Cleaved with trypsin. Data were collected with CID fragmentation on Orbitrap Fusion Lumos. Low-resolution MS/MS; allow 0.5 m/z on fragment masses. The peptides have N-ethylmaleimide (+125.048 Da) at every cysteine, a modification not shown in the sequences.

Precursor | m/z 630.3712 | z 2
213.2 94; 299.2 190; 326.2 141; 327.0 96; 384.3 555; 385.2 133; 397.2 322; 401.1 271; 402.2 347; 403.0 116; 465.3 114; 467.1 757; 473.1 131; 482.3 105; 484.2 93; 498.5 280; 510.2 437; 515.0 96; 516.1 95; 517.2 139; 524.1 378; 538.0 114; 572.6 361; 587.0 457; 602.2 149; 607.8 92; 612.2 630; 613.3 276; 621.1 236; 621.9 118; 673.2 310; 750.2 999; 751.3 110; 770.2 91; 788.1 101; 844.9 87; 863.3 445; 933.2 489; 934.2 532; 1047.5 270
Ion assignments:
- 750.2: y7
- 934.2: y9
- 587.0: y6
- 863.3: y8
- 510.2: b5
- 524.1: y10^2
- 397.2: b4
- 673.2: b6
- 1047.5: y10
- 621.1: parent-H2O^2
- 326.2: b3
- 473.1: y5
- 751.3: y7 M+1
- 482.3: a5
Candidates: {"VLLAIYNPATGK": 0.99}
Mods: none; Elemental formula: C59H98N14O16; Matched intensity: 45%; Bonds covered: 6 of 11; Precursor neutral mass: 1258.728 Da